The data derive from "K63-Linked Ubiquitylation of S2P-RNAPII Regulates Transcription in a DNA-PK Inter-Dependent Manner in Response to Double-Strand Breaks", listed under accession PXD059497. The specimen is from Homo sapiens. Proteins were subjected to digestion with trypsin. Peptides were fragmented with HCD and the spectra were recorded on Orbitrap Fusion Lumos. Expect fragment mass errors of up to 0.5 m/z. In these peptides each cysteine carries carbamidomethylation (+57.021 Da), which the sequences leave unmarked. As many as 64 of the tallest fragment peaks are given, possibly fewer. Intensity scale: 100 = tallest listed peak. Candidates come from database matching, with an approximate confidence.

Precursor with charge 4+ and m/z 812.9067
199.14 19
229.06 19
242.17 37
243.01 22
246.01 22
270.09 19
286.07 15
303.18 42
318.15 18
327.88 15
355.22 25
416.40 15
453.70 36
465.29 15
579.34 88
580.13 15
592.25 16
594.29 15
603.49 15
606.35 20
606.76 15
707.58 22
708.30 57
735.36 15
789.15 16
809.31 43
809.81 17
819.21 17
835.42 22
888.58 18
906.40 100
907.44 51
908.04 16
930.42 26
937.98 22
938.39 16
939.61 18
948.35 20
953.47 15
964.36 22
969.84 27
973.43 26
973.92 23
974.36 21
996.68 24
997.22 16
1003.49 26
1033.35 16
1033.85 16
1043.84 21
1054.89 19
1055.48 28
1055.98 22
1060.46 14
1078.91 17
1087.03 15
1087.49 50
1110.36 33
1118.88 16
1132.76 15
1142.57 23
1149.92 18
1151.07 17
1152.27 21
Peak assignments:
| m/z | ion |
|---|---|
| 906.40 | y7+ |
| 579.34 | y4+ |
| 708.30 | y5+ |
| 907.44 | y7+ isotope |
| 1087.49 | y17++ |
| 809.31 | y6+ |
| 303.18 | y2+ |
| 242.17 | b2+ |
| 453.70 | y7++ |
| 969.84 | y15++ |
| 355.22 | b3+ |
| 286.07 | y2-NH3+ |
Candidate sequences:
#1 LKIGFFNQQYAEQLRM[Oxidation]EETPTEYLQR - fairly confident
Formula: C145H222N38O45S
Theoretical neutral mass: 3247.5972 Da
Explained intensity: 37%
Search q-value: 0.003
Source protein: ATP-binding cassette sub-family F member 1 (ABCF1, Q8NE71)
Neutral mass: 3247.598 Da
Stretches of unproven order: L1-K2, G4-Q9, Y10-A11, E12-T19, Y23-L24, Q25-R26